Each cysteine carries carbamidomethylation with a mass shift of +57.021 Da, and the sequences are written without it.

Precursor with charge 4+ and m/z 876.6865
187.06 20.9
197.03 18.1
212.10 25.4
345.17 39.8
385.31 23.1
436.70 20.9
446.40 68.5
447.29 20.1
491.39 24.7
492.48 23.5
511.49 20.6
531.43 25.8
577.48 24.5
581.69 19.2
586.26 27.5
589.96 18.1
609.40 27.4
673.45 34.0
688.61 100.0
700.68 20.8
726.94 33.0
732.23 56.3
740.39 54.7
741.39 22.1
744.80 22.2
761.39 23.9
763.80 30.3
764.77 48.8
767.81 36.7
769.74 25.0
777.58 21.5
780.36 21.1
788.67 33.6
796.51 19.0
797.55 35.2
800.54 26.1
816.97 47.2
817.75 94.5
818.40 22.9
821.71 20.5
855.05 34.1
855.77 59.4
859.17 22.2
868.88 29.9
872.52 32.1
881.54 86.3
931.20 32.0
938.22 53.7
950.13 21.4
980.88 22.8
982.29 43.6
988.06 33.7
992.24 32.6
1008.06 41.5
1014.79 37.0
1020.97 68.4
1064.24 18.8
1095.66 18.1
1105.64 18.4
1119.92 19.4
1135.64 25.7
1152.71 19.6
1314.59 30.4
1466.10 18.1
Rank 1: ACITPVSAAEGQEITTIEGLSPDGNHPVQVAWR (confidence 90%)
Modifications: only the fixed ones | Error: +0.5 ppm | Bonds covered: 11 of 32 | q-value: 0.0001 | Observed mass: 3502.717 Da | Order taken from the database: A1-I3, V6-A8, A9-E13, I14-T16, E18-G19, L20-S21, P22-H26, P27-Q29, V30-R33
Explained peaks:
187.06 20.9 (n/a)
197.03 18.1 (n/a)
212.10 25.4 (n/a)
345.17 39.8 (b3)
385.31 23.1 (n/a)
436.70 20.9 (n/a)
446.40 68.5 (b4)
447.29 20.1 (b4 iso1)
491.39 24.7 (n/a)
492.48 23.5 (n/a)
511.49 20.6 (n/a)
531.43 25.8 (y4)
577.48 24.5 (n/a)
581.69 19.2 (n/a)
586.26 27.5 (n/a)
589.96 18.1 (n/a)
609.40 27.4 (n/a)
673.45 34.0 (n/a)
688.61 100.0 (y12++)
700.68 20.8 (n/a)
726.94 33.0 (n/a)
732.23 56.3 (n/a)
740.39 54.7 (y6-H2O)
741.39 22.1 (y6-H2O iso1)
744.80 22.2 (n/a)
761.39 23.9 (n/a)
763.80 30.3 (n/a)
764.77 48.8 (n/a)
767.81 36.7 (n/a)
769.74 25.0 (n/a)
777.58 21.5 (n/a)
780.36 21.1 (n/a)
788.67 33.6 (y14++)
796.51 19.0 (n/a)
797.55 35.2 (n/a)
800.54 26.1 (b8)
816.97 47.2 (n/a)
817.75 94.5 (n/a)
818.40 22.9 (n/a)
821.71 20.5 (n/a)
855.05 34.1 (n/a)
855.77 59.4 (y7)
859.17 22.2 (n/a)
868.88 29.9 (n/a)
872.52 32.1 (n/a)
881.54 86.3 (y16++)
931.20 32.0 (n/a)
938.22 53.7 (y17++)
950.13 21.4 (n/a)
980.88 22.8 (n/a)
982.29 43.6 (n/a)
988.06 33.7 (y28+++)
992.24 32.6 (n/a)
1008.06 41.5 (n/a)
1014.79 37.0 (n/a)
1020.97 68.4 (n/a)
1064.24 18.8 (n/a)
1095.66 18.1 (y20++)
1105.64 18.4 (n/a)
1119.92 19.4 (n/a)
1135.64 25.7 (n/a)
1152.71 19.6 (n/a)
1314.59 30.4 (b13)
1466.10 18.1 (n/a)

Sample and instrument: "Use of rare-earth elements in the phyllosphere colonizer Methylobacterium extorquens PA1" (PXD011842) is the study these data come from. The sample under study is from Methylorubrum extorquens PA1. Sample conditions: strain: PA1; material: bacterial cells. Protease used: trypsin. Fragmentation: HCD; instrument: Orbitrap Fusion. MS2 resolution: low (0.5 m/z tolerance).